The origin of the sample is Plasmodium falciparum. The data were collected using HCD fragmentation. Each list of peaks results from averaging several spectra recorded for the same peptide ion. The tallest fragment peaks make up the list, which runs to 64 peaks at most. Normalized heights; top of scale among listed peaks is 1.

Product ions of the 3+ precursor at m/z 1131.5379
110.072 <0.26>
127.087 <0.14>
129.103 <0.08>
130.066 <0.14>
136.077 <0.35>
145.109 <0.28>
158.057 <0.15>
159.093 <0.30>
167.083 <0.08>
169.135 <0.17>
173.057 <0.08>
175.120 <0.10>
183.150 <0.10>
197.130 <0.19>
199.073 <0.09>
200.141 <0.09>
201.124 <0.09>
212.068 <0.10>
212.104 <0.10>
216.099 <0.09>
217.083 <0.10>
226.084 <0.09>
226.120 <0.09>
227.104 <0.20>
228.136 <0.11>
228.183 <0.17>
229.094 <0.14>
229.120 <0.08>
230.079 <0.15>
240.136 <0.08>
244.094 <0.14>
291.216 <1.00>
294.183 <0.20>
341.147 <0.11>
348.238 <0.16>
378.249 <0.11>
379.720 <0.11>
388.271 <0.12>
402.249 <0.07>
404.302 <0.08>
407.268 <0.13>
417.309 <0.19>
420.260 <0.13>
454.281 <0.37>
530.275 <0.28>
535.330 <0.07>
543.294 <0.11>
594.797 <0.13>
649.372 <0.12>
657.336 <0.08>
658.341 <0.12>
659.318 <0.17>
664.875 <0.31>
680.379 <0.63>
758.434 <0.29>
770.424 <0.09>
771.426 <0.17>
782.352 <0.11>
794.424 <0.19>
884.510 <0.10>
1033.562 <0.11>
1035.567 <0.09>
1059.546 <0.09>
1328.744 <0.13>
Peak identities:
291.22,y1 +K(+144.10)
454.28,y2 +Y
680.38,y4 +PE
794.42,y5 +N
1035.57,y7 +IQ
1328.74,y10 +PPV
664.88,y10^2+
417.31,b1 +(+144.10)-K(+144.10)
758.43,b4 +PED
379.72,b4^2+
1059.55,b6 +WD
530.28,b6^2+
594.80,b7^2+ +E
659.32,b8^2+ +E
782.35,b10^2+ +MD
169.14,int PV-CO
173.06,int DG
197.13,int PV
212.10,int NP
227.10,int PE
294.18,int PPV
341.15,int NPE
407.27,int PPVI
535.33,int PPVIQ
649.37,int PPVIQN
136.08,immonium Y
159.09,immonium W
145.11,cleaved tag
Peptide: (+144.10)-K(+144.10)PEDWDEEMDGEWEPPVIQNPEYK(+144.10), 99%
PTMs: an iTRAQ 4-plex tag on the N-terminus, an iTRAQ 4-plex tag on K1 and an iTRAQ 4-plex tag on K24; Elemental formula: C144[13C]9H222N33[15N]3O49S; Theoretical neutral mass: 3391.5920 Da; Matched intensity: 61%